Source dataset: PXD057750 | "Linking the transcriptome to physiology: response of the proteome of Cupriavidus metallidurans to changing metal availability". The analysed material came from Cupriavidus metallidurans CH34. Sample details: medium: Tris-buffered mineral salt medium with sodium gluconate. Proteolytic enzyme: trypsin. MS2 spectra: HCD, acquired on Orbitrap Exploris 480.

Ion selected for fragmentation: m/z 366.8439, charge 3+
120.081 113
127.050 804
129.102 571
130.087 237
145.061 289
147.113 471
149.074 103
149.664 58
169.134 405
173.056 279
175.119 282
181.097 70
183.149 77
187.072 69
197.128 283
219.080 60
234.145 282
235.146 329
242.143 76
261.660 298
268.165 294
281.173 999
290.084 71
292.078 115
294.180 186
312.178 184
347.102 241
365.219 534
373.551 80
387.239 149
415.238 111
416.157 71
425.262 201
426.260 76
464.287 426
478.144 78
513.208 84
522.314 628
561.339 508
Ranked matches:
- MC[Carbamidomethyl]EGVPLHR | 0.99
Modifications: carbamidomethylation on C2 | Molecular formula: C45H75N15O13S2 | Calculated mass: 1097.5110 Da | Error: -1.0 ppm | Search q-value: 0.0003 | Source protein: Short-chain dehydrogenase/reductase SDR (Rmet_1851, Q1LM96) | Protein positions: 216-224 | Order taken from the database: M1-C2, E3-G4
Ions assigned: {"175.119": "y1+", "261.660": "y4++", "292.078": "b2+", "312.178": "y2+", "425.262": "y3+", "478.144": "b4+", "522.314": "y4+"}